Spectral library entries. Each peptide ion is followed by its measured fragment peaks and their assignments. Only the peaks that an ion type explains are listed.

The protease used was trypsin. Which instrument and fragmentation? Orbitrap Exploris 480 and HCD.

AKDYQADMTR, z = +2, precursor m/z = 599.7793
	999.42 ; intensité 100 = y8
	884.39 ; intensité 54 = y7
	175.12 ; intensité 51 = y1
	593.27 ; intensité 33 = y5
	721.33 ; intensité 29 = y6
	200.14 ; intensité 27 = b2
	407.21 ; intensité 26 = y3
	136.08 ; intensité 22 = imm(Y)
	564.26 ; intensité 21 = y9^2+
	315.17 ; intensité 20 = b3
Match confidence: high, 99%

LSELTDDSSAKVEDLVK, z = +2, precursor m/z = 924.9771
	312.15 ; intensité 100 = b3-H2O
	1406.69 ; intensité 95 = y13
	330.16 ; intensité 93 = b3
	147.11 ; intensité 75 = y1
	1305.64 ; intensité 62 = y12
	129.10 ; intensité 61 = y1-H2O
	201.12 ; intensité 42 = b2
	183.11 ; intensité 37 = b2-H2O
	1190.61 ; intensité 37 = y11
	1075.59 ; intensité 34 = y10
	130.09 ; intensité 33 = y1-NH3
	703.85 ; intensité 33 = y13^2+
	246.18 ; intensité 31 = y2
	868.42 ; intensité 28 = y16^2+
	215.14 ; intensité 26 = int. LT
	760.39 ; intensité 26 = y14^2+
	217.08 ; intensité 24 = int. SE
	702.40 ; intensité 24 = y6
	173.13 ; intensité 23 = a2
	988.56 ; intensité 22 = y9
	603.33 ; intensité 21 = y5
	1490.68 ; intensité 20 = b14
	915.96 ; intensité 20 = parent-H2O^2+
	359.26 ; intensité 19 = y3
	443.25 ; intensité 18 = b4
	1519.77 ; intensité 18 = y14
	474.29 ; intensité 18 = y4
	901.53 ; intensité 17 = y8
	830.50 ; intensité 17 = y7
	824.91 ; intensité 17 = y15^2+
	243.13 ; intensité 13 = int. EL
Match confidence: high, 99%